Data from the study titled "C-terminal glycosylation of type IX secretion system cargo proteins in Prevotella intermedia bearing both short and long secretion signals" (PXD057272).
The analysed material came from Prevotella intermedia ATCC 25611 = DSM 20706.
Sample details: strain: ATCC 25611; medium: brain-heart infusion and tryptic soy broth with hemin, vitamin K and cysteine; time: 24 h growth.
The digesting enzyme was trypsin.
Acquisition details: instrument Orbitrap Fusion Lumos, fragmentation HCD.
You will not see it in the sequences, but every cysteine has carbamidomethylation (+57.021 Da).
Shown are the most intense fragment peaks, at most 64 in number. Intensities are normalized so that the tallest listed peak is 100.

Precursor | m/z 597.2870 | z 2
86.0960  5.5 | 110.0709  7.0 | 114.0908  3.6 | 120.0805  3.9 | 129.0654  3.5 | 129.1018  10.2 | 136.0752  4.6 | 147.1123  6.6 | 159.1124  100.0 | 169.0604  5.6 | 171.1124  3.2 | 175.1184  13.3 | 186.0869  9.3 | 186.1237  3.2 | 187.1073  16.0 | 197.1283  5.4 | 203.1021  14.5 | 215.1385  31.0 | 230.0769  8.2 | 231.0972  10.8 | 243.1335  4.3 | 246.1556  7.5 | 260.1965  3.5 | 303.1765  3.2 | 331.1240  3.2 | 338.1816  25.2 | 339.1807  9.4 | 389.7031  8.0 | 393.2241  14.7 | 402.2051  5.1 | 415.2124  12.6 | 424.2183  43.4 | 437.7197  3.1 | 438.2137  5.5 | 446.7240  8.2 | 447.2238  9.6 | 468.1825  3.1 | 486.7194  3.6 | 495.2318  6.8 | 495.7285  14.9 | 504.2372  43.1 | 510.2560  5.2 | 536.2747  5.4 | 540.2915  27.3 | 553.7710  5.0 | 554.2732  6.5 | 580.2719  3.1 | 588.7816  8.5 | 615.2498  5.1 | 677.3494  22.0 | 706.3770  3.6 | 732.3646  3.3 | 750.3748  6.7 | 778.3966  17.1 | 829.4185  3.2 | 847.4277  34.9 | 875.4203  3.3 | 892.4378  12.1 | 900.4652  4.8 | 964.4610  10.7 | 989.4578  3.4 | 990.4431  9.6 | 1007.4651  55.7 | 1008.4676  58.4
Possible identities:
  SVDNTHFFAR, 99%
Elemental formula: C53H76N16O16 | Monoisotopic mass: 1192.5625 Da | Mass error: -2.6 ppm | Intensity explained: 61% | Neutral mass: 1192.559 Da | Order not shown by the fragments: none
Assignments:
110.0709,immonium H
120.0805,immonium F
159.1124,a2
175.1184,y1
187.1073,b2
230.0769,internal DN
246.1556,y2
331.1240,internal DNT
339.1807,y5^2
389.7031,y6^2
393.2241,y3
437.7197,y7-H2O^2
438.2137,y7-NH3^2
446.7240,y7^2
468.1825,internal DNTH
495.2318,y8-H2O^2
495.7285,y8-NH3^2
504.2372,y8^2
540.2915,y4
553.7710,y9^2
554.2732,y9^2+i
677.3494,y5
778.3966,y6
875.4203,y7-NH3
892.4378,y7
989.4578,y8-H2O
990.4431,y8-NH3
1007.4651,y8
1008.4676,y8+i